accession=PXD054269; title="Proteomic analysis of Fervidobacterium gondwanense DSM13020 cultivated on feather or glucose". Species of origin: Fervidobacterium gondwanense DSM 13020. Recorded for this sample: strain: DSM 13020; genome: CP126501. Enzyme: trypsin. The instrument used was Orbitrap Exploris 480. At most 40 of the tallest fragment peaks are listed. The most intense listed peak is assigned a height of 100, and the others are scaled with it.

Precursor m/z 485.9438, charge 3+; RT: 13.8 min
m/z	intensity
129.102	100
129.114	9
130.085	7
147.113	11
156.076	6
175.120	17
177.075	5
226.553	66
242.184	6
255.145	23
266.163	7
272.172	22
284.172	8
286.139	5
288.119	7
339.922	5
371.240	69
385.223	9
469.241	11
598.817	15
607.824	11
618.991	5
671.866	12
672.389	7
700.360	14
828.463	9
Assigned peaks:
  129.10 y1-H2O+
  130.09 y1-NH3+
  147.11 y1+
  242.18 b2+
  266.16 y2-H2O+
  284.17 y2+
  288.12 internal-ESA
  385.22 y3+
  598.82 y11-H2O++
  607.82 y11++
  671.87 y12++
  700.36 y6+
  828.46 y7+
Ranked matches:
1) LKESAVKDTVTHK - 0.99
Calculated mass: 1454.8093 Da
Share of listed intensity explained: 47%
Bonds covered: 7 of 12
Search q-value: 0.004
Protein's organism: Fervidobacterium gondwanense
Precursor neutral mass: 1454.810 Da
Stretches of unproven order: E3-V6, D8-V10